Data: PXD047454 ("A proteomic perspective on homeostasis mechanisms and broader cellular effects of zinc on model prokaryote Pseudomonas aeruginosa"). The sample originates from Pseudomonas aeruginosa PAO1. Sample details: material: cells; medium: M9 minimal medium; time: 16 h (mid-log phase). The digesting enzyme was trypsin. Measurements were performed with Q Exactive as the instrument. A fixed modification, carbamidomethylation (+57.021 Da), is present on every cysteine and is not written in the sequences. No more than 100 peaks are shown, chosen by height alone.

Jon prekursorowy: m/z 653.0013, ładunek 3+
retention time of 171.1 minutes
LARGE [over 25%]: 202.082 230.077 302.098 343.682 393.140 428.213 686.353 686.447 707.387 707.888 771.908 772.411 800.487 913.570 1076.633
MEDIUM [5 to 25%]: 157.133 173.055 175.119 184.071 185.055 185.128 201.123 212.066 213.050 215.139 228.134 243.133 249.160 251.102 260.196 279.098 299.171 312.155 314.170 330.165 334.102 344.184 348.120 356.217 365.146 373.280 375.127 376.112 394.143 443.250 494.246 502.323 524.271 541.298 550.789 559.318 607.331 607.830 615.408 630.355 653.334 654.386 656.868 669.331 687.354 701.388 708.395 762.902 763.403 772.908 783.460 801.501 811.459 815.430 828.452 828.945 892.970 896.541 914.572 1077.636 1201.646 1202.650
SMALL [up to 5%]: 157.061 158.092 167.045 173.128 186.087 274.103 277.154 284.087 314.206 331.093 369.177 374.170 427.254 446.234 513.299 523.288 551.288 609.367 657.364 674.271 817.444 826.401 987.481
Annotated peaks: 175.119 = y1 +R, 686.353 = y5, 343.682 = y5^2, 987.481 = y8 +SVD, 494.246 = y8^2, 550.789 = y9^2 +L, 607.331 = y10^2 +I, 656.868 = y11^2 +V, 707.387 = y12^2 +T, 771.908 = y13^2 +E, 828.452 = y14^2 +L, 892.970 = y15^2 +E, 173.055 = b2 +GD, 302.098 = b3 +E, 158.092 = y1-NH3, 669.331 = y5-NH3, 762.902 = y13-H2O^2, 284.087 = b3-H2O, 274.103 = a3, 312.155 = VDP internal, 314.206 = TVI internal, 330.165 = ETV internal, 344.184 = LET internal, 443.250 = LETV internal, 551.288 = y9^2 isotope, 607.830 = y10^2 isotope, 657.364 = y11^2 isotope, 687.354 = y5 isotope, 707.888 = y12^2 isotope, 708.395 = y12^2 2nd isotope, 763.403 = y13-H2O^2 isotope, 772.411 = y13^2 isotope, 772.908 = y13^2 2nd isotope
Best candidate: GDELETVILSVDPERER, 99%
Modifications: none; Elemental formula: C82H137N23O32; Calculated monoisotopic mass: 1955.9800 Da; Source protein: Small ribosomal subunit protein bS1 (rpsA, Q9HZ71); Protein positions: 412-428; Organism: Pseudomonas aeruginosa; Neutral mass: 1955.982 Da; Order taken from the database: G1-D2, S10-D12, P13-E16
Probably mixed in: NDYLNALEILK, 2+, precursor 653.36. Ions: 230.077 = b2, 260.196 = y2, 373.280 = y3, 393.140 = b3, 502.323 = y4, 615.408 = y5, 686.447 = y6, 800.487 = y7, 913.570 = y8, 1076.633 = y9